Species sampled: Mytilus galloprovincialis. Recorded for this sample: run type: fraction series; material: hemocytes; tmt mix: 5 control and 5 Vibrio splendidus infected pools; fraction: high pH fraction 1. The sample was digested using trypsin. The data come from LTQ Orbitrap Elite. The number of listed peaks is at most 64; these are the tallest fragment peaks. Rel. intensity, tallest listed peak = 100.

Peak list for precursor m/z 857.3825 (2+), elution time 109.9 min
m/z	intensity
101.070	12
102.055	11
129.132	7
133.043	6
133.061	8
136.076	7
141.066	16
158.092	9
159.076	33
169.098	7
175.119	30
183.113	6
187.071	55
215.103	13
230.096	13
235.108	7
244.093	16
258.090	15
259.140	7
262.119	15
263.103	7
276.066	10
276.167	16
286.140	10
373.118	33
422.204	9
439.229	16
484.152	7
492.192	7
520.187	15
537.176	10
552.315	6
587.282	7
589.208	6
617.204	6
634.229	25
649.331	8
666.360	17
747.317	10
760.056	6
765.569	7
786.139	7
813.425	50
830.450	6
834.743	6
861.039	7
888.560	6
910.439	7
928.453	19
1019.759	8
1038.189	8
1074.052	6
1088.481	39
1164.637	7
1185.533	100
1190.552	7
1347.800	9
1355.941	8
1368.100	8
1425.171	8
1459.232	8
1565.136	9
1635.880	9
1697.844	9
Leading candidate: GEVDQPC(+57.02)DFNIYTR, 0.99
Modifications: carbamidomethylation on C7
Monoisotopic mass: 1712.7464 Da
Explained intensity: 74%
Bond coverage: 11 of 13
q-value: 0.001
Protein's organism: Mytilus galloprovincialis
Precursor neutral mass: 1712.750 Da
Stretches of unproven order: G1-E2, D4-Q5
Labelled peaks:
101.070	12	immonium Q
102.055	11	immonium E
129.132	7	unassigned
133.043	6	immonium C(cam)
133.061	8	unassigned
136.076	7	immonium Y
141.066	16	unassigned
158.092	9	y1-NH3
159.076	33	a2
169.098	7	unassigned
175.119	30	y1
183.113	6	unassigned
187.071	55	b2
215.103	13	internal VD
230.096	13	internal PC(+57.02)-CO
235.108	7	internal DF-CO
244.093	16	internal DQ
258.090	15	internal PC(+57.02)
259.140	7	y2-NH3
262.119	15	internal FN
263.103	7	internal DF
276.066	10	internal C(+57.02)D
276.167	16	y2
286.140	10	b3
373.118	33	internal PC(+57.02)D
422.204	9	y3-NH3
439.229	16	y3
484.152	7	unassigned
492.192	7	unassigned
520.187	15	internal PC(+57.02)DF
537.176	10	internal C(+57.02)DFN
552.315	6	y4
587.282	7	unassigned
589.208	6	unassigned
617.204	6	unassigned
634.229	25	internal PC(+57.02)DFN
649.331	8	y5-NH3
666.360	17	y5
747.317	10	internal PC(+57.02)DFNI
760.056	6	unassigned
765.569	7	unassigned
786.139	7	unassigned
813.425	50	y6
830.450	6	unassigned
834.743	6	unassigned
861.039	7	unassigned
888.560	6	unassigned
910.439	7	y7-H2O
928.453	19	y7
1019.759	8	unassigned
1038.189	8	unassigned
1074.052	6	unassigned
1088.481	39	y8
1164.637	7	unassigned
1185.533	100	y9
1190.552	7	unassigned
1347.800	9	unassigned
1355.941	8	unassigned
1368.100	8	unassigned
1425.171	8	unassigned
1459.232	8	unassigned
1565.136	9	unassigned
1635.880	9	unassigned
1697.844	9	unassigned